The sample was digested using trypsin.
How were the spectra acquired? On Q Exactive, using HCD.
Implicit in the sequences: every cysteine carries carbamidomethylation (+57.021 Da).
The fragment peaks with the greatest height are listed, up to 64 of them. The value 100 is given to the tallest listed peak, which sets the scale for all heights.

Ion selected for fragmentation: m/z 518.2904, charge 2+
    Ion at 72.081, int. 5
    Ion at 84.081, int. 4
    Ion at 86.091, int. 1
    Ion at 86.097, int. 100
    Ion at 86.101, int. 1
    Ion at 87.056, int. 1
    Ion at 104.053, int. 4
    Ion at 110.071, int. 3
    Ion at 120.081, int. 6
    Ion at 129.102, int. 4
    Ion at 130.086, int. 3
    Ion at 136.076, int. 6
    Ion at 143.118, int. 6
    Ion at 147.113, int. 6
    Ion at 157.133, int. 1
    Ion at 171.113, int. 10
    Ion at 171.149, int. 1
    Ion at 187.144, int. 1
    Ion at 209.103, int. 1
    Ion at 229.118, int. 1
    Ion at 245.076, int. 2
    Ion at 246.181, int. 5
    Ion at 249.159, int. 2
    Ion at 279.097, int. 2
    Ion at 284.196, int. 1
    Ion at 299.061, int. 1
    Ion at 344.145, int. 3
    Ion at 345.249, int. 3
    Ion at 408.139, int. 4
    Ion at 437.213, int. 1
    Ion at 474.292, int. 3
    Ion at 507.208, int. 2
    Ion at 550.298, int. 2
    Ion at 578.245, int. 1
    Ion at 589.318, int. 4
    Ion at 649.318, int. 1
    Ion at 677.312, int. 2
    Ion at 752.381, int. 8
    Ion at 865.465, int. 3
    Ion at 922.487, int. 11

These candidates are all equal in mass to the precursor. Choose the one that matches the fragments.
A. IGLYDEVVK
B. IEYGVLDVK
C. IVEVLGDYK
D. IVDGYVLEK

Best fit: A

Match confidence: firm, 99%
What each peak is: 72.081 is imm. V | 84.081 is imm. K-NH3 | 86.097 is imm. L/I | 129.102 is y1-H2O | 130.086 is y1-NH3 | 136.076 is imm. Y | 143.118 is a2 | 147.113 is y1 | 171.113 is b2 | 229.118 is int EV | 245.076 is int DE | 246.181 is y2 | 279.097 is int YD | 284.196 is b3 | 344.145 is int DEV | 345.249 is y3 | 408.139 is int YDE | 474.292 is y4 | 507.208 is int YDEV | 589.318 is y5 | 752.381 is y6 | 865.465 is y7 | 922.487 is y8